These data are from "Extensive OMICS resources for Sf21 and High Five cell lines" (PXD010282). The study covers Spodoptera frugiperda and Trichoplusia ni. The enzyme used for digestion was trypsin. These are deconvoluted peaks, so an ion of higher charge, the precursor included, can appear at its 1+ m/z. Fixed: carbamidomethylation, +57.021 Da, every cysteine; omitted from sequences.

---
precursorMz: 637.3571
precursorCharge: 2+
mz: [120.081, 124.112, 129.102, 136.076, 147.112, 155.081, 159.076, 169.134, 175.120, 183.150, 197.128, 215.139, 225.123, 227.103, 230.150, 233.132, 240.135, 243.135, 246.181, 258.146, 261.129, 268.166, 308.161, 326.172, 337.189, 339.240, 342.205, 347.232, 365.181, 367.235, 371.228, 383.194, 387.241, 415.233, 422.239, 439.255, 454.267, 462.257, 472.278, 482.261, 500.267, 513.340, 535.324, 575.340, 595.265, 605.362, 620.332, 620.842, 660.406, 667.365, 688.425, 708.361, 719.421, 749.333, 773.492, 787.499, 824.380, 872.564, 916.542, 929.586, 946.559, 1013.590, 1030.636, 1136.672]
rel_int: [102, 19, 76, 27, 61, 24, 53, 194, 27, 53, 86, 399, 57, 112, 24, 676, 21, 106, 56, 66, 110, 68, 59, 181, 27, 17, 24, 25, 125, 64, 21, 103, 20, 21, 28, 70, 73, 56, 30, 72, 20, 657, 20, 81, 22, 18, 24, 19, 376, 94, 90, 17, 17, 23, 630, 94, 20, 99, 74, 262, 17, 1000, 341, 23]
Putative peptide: M(ox)LPEVLLDLSK, probability 0.99
PTMs: oxidation on M1; Formula: C57H100N12O18S; Calculated mass: 1272.6999 Da; Error: -0.2 ppm; Share of listed intensity explained: 38%; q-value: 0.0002; Order not fixed by the main ion series: M1-L2, L9-S10
Peak identities: 129.102 y1-H2O; 147.112 y1; 197.128 b2-CH4SO; 233.132 a2; 261.129 b2; 308.161 int PEV-H2O; 326.172 int PEV; 342.205 int EVL; 347.232 y3; 439.255 int LPEV; 462.257 y4; 575.340 y5; 605.362 precursor-CH4SO^2; 667.365 int PEVLLD; 688.425 y6; 787.499 y7; 916.542 y8; 1013.590 y9